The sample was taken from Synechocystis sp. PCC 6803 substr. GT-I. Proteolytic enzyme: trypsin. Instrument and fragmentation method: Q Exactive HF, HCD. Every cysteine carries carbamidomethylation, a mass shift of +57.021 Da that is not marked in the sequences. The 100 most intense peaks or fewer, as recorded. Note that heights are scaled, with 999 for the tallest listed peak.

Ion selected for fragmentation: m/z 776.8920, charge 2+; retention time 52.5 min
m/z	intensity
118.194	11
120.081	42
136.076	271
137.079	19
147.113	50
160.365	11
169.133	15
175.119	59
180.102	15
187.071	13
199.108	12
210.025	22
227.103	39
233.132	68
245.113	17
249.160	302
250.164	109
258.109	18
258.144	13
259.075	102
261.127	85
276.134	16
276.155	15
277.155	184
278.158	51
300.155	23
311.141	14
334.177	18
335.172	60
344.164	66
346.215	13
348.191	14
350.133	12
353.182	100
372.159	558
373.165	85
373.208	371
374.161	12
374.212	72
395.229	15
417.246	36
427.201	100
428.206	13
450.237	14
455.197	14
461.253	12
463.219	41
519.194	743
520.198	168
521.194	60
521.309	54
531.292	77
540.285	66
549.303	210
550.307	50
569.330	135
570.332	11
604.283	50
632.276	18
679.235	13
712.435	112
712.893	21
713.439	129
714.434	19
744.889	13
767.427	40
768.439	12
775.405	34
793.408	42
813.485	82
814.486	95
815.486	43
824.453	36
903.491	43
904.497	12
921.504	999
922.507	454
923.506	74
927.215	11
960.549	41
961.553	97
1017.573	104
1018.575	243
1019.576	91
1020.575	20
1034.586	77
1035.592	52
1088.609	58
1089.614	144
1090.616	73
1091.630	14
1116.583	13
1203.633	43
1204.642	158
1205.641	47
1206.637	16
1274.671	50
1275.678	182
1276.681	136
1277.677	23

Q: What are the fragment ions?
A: y1 147.11; y2 276.16; y3 373.21; y5 569.33; y7 767.43; y8 824.45; y9 921.50; y9^2 461.25; y10 1034.59; b2 259.08; b3 372.16; b4 519.19; b5 632.28; y2-18 258.14; y9-18 903.49; b4-64 455.20; b11-64 1116.58; a3 344.16; a5 604.28; precursor-64^2 744.89; internal PT 199.11; internal PE 227.10; internal M(ox)L-28 233.13; internal M(ox)L 261.13; internal PGPT 353.18; internal LM(ox)I 374.21; internal PTPV 395.23; internal PGPTP 450.24; internal PGPTPV 549.30; b3+i 373.17; b4+i 520.20; internal PGPTPV+i 550.31; y5+i 570.33; y9-18+i 904.50; y9+i 922.51; y9+2i 923.51; y10+i 1035.59

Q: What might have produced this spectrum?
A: {"(pyro)-QM(ox)LM(ox)IPGPTPVPEK": 0.99}

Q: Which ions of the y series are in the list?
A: y1, y2, y3, y5, y7, y8, y9 and y10.

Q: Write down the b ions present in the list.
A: b2, b3, b4 and b5.

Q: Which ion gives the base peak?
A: The identity of the m/z 921.504 peak is y9: the last 9 residues (PGPTPVPEK), charge 1+.